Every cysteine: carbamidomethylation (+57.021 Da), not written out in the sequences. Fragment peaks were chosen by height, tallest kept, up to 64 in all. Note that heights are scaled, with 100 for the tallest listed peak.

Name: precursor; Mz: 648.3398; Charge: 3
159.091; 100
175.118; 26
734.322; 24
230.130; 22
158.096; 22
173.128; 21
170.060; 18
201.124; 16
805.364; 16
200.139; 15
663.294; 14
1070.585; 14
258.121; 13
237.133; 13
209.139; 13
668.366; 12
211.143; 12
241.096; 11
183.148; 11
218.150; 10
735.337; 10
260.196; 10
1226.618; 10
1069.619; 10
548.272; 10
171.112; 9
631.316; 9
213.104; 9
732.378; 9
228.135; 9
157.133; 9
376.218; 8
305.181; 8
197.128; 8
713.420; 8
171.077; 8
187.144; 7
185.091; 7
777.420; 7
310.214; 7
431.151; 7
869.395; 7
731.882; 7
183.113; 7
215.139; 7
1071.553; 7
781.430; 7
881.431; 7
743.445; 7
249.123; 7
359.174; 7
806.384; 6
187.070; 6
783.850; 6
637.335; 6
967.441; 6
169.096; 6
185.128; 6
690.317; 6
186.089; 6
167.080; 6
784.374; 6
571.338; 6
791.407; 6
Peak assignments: 260.196 -> y2, 777.420 -> y6, 1070.585 -> y9, 258.121 -> b2, 359.174 -> b3, 713.420 -> y6-64, 230.130 -> a2, 228.135 -> GLG internal, 159.091 -> Imm-W
Sequence: WATSGLGTVGHVM[+15.9949]LEQIK
Assignment confidence: 0.90
Elemental formula: C86H139N23O26S
Calculated monoisotopic mass: 1941.9982 Da
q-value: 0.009
Protein: Extra-cytoplasmic Solute Receptor (bug, Q1LSG4)
Residues: 194-211
Measured neutral mass: 1941.998 Da
Order taken from the database: W1-A2, S4-V9, G10-V12, M13-Q16, I17-K18

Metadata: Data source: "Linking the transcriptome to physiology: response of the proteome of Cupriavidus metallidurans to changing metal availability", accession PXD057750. Material from Cupriavidus metallidurans CH34 was analysed. Recorded for this sample: medium: Tris-buffered mineral salt medium with sodium gluconate. Enzymatic digestion was performed using trypsin. The instrument in this experiment was Orbitrap Exploris 480; ions were fragmented by HCD.